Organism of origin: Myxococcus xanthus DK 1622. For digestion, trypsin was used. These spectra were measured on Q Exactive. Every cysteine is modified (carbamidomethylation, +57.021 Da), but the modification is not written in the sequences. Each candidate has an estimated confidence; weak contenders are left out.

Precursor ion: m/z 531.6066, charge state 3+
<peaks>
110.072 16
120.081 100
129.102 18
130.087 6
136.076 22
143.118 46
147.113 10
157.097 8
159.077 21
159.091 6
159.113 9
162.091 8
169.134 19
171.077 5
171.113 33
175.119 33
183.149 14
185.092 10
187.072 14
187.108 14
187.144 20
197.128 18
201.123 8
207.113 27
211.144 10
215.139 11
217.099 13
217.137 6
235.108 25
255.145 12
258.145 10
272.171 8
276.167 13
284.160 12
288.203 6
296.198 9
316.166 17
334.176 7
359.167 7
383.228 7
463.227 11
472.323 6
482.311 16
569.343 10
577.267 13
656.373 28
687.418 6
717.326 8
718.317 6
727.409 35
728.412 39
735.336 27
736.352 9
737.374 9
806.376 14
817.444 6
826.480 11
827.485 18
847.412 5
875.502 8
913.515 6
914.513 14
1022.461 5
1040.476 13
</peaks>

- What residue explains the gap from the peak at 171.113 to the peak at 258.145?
  The difference is 87.032, which corresponds to serine (S), residue mass 87.032.

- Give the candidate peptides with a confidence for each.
  AVSPVVSFAGTNSNSR (99%)

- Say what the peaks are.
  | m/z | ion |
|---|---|
| 120.081 | F immonium |
| 143.118 | a2 |
| 171.113 | b2 |
| 175.119 | y1 |
| 258.145 | b3 |
| 284.160 | internal-VSP |
| 296.198 | internal-PVV |
| 316.166 | internal-VSF-H2O |
| 334.176 | internal-VSF |
| 359.167 | y3-NH3 |
| 383.228 | internal-VSPV |
| 463.227 | y4 |
| 577.267 | y5 |
| 717.326 | y7-H2O |
| 718.317 | y7-NH3 |
| 735.336 | y7 |
| 806.376 | y8 |
| 1022.461 | y10-H2O |
| 1040.476 | y10 |

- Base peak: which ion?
  Assignment for m/z 120.081: F immonium, i.e. the immonium ion of phenylalanine.